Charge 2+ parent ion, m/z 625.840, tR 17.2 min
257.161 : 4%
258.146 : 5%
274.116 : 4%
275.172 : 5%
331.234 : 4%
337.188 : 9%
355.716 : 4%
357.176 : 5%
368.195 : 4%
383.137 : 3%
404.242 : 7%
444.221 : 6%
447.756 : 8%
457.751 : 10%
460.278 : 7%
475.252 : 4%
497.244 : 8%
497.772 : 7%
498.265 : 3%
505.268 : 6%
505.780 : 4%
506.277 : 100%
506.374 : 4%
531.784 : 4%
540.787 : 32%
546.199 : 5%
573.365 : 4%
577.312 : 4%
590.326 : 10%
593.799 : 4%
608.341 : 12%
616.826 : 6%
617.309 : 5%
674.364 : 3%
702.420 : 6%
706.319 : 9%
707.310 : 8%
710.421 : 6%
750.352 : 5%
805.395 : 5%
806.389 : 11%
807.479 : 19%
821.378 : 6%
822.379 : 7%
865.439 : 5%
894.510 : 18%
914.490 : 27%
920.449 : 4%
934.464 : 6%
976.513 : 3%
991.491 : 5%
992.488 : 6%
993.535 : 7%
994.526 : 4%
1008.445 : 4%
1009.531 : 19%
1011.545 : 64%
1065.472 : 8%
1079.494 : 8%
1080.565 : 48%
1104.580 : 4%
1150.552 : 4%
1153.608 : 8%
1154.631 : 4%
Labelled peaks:
331.234 y3
355.716 y6++
357.176 b4
404.242 y7++
447.756 y8++
460.278 y4
505.268 y9++
531.784 y10-H2O++
540.787 y10++
573.365 y5
590.326 y11++
616.826 p-H2O++
710.421 y6
807.479 y7
894.510 y8
920.449 b9
991.491 b10
992.488 y9-NH3
1009.531 y9
1080.565 y10
1104.580 b11
Match: AVADSPHLEALK
Chance of being right: 99%
Chemical formula: C55H91N15O18; Share of listed intensity explained: 35%; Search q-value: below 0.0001; Protein match: Chaperone protein HtpG (htpG, Q1CZI7); Organism: Myxococcus xanthus

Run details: Organism: Myxococcus xanthus DK 1622. The sample: strain: DK1622 background; material: cells. Proteolysis: trypsin. MS/MS on Orbitrap Exploris 480, fragmentation by HCD.